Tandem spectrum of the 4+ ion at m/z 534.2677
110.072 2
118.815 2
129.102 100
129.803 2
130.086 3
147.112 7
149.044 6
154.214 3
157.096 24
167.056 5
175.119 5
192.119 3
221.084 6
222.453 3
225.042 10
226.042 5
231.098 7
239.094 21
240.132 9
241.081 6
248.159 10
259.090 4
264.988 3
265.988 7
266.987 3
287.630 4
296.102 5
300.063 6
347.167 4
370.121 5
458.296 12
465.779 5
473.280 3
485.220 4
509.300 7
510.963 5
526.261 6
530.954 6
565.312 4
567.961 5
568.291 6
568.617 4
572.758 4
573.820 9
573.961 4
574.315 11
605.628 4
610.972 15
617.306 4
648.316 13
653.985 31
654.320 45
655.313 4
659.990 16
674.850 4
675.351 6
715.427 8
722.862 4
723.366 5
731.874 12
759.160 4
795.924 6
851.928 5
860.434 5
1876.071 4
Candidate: GVEEEKNSDESSKEKPLTK
How sure: 0.99
Next best: none
Elemental formula: C88H148N24O37
Matched intensity: 49%
Measured neutral mass: 2133.042 Da
Ion assignments: {"129.102": "a2+", "157.096": "b2+", "659.990": "y17+++", "731.874": "y13++", "458.296": "y4+", "248.159": "y2+", "573.820": "y10++", "715.427": "y6+", "147.112": "y1+", "231.098": "int(EE-CO)", "509.300": "y9++", "241.081": "int(EE-H2O)", "675.351": "y12++ 13C", "795.924": "y14++", "530.954": "y14+++", "723.366": "y13-NH3++", "860.434": "y15++", "851.928": "y15-NH3++", "465.779": "y8++", "259.090": "int(EE)", "674.850": "y12++", "573.961": "y15+++", "722.862": "y13-H2O++", "565.312": "y10-NH3++", "130.086": "y1-NH3+"}

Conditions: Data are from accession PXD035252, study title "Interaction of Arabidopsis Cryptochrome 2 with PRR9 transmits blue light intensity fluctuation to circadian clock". The biological source of the sample is Arabidopsis thaliana. Sample details: genotype: PRR9:PRR9-GFP transgenic; material: seedlings; treatment: blue light 40 µmol m-2 s-1; time: 5 h blue light from ZT0 (ZT5); medium: MS medium with 3% sucrose; extract: GFP-Trap immunoprecipitation of PRR9-GFP, on-bead trypsin digest. Proteins were subjected to digestion with trypsin. The measurements used Orbitrap Fusion Lumos as the mass spectrometer and HCD for fragmentation.